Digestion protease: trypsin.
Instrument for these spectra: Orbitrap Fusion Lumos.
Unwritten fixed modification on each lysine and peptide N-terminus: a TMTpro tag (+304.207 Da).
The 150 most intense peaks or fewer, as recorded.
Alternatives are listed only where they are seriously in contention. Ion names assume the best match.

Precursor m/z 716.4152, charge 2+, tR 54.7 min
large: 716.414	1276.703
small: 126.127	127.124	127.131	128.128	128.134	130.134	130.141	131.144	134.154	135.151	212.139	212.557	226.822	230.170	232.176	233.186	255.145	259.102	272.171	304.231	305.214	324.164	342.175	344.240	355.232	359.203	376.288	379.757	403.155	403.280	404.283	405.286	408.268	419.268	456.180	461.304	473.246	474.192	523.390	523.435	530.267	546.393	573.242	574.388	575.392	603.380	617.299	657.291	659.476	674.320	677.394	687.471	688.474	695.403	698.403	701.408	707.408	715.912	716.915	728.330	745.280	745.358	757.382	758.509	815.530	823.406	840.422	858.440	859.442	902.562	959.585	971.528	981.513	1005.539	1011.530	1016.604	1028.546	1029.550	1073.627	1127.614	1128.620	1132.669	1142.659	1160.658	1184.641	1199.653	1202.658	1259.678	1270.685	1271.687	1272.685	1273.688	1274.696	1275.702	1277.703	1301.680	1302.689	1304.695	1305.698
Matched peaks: [(272.171, "y2 +PR"), (359.203, "y3 +S"), (473.246, "y5 +GG"), (530.267, "y6 +G"), (617.299, "y7 +S"), (674.320, "y8 +G"), (745.358, "y9 +A"), (858.440, "y10 +I"), (971.528, "y11 +L"), (1028.546, "y12 +G"), (404.283, "b1 +V"), (461.304, "b2 +G"), (574.388, "b3 +L"), (687.471, "b4 +I"), (758.509, "b5 +A"), (815.530, "b6 +G"), (902.562, "b7 +S"), (959.585, "b8 +G"), (1016.604, "b9 +G"), (1073.627, "b10 +G"), (1160.658, "b11 +S"), (255.145, "y2-NH3"), (342.175, "y3-NH3"), (657.291, "y8-NH3"), (728.330, "y9-NH3"), (376.288, "a1"), (546.393, "a3"), (659.476, "a4"), (1132.669, "a11"), (707.408, "p-H2O²⁺"), (716.414, "p²⁺"), (259.102, "internal GSGG"), (355.232, "internal GLIA"), (305.214, "whole tag"), (126.127, "reporter"), (127.124, "reporter"), (127.131, "reporter"), (128.128, "reporter"), (128.134, "reporter"), (130.134, "reporter"), (130.141, "reporter"), (131.144, "reporter"), (134.154, "reporter"), (135.151, "reporter"), (405.286, "b1 13C"), (575.392, "b3 13C"), (688.474, "b4 13C"), (716.915, "p²⁺ 13C"), (859.442, "y10 13C"), (1029.550, "y12 13C")]
Candidate: VGLIAGSGGGSPR - very strong, 99%
Mods: only the fixed ones
Theoretical neutral mass: 1430.8166 Da
Precursor mass error: -0.5 ppm
Intensity explained: 62%
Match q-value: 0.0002
Order taken from the database: P12-R13